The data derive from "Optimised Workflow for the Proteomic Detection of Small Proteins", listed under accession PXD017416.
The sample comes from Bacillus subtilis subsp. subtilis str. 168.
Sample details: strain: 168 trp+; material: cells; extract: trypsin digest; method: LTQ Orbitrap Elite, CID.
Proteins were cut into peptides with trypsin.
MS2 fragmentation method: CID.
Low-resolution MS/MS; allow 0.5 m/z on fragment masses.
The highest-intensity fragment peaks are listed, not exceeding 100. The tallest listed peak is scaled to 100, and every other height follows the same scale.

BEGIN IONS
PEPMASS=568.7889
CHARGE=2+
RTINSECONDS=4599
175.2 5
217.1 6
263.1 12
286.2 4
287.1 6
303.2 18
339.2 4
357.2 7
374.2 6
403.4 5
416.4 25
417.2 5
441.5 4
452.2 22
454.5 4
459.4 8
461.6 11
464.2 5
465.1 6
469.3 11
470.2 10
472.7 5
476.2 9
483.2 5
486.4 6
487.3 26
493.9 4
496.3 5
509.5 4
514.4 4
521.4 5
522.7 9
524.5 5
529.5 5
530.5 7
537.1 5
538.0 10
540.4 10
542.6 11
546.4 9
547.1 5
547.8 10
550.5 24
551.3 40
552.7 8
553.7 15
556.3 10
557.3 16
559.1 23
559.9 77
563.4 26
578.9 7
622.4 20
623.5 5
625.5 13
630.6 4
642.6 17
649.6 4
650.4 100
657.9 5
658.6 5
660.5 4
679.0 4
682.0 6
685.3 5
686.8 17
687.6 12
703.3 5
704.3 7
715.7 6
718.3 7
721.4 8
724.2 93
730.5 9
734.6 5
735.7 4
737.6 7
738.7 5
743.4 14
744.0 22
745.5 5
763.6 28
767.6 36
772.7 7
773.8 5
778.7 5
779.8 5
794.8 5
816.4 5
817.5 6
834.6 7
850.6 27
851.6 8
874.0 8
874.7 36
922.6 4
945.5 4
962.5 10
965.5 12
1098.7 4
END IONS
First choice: GNDSLSFLQR (confidence 99%)
Modified residues: none; Theoretical neutral mass: 1135.5622 Da; Precursor error: +0.9 ppm; Share of listed intensity explained: 40%; Bond coverage: 9 of 9; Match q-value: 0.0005; Source protein: Aminomethyltransferase (gcvT, P54378); Taxon: Bacillus subtilis; Precursor neutral mass: 1135.563 Da; Order not fixed by the main ion series: none
Annotation: 175.2 y1, 303.2 y2, 416.4 y3, 563.4 y4, 650.4 y5, 763.6 y6, 850.6 y7, 965.5 y8, 540.4 y9++, 287.1 b3, 374.2 b4, 487.3 b5, 721.4 b7, 834.6 b8, 962.5 b9, 286.2 y2-NH3, 745.5 y6-H2O, 357.2 b4-NH3, 469.3 b5-H2O, 556.3 b6-H2O, 557.3 b6-NH3, 703.3 b7-H2O, 704.3 b7-NH3, 816.4 b8-H2O, 817.5 b8-NH3, 945.5 b9-NH3, 546.4 y4-NH3 or a6, 559.9 precursor-H2O++, 417.2 y3 iso1, 851.6 y7 iso1